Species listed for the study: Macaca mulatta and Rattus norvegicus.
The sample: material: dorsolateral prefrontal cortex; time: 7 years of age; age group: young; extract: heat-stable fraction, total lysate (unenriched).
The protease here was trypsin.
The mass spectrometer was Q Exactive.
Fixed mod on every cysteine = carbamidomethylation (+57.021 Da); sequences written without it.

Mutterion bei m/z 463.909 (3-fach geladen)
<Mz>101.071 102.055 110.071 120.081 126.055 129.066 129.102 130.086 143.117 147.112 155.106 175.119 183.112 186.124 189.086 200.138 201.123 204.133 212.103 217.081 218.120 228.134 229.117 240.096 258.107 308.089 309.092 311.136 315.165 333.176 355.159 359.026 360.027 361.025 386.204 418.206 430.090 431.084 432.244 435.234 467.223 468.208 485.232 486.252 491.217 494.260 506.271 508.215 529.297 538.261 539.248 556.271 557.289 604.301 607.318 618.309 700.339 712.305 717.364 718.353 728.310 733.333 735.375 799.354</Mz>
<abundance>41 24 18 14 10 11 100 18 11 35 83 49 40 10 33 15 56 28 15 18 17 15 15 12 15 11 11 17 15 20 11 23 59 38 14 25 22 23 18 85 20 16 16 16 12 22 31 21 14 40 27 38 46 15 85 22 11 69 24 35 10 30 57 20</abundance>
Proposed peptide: QVEQAVQTAPYR (confidence 0.99)
PTMs: none; Calculated mass: 1388.7048 Da; Intensity explained: 37%; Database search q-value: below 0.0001; Order not fixed by the main ion series: Q1-V2, E3-Q4, P10-Y11
Interpreted peaks:
ion	m/z
a1	101.071
E immonium	102.055
y1	175.119
a2	200.138
y3^2	218.120
b2	228.134
y3-NH3	418.206
y3	435.234
b4-H2O	467.223
b4-NH3	468.208
b4	485.232
y4	506.271
b5-H2O	538.261
b5-NH3	539.248
b5	556.271
y5	607.318
y6-H2O	717.364
y6-NH3	718.353
y6	735.375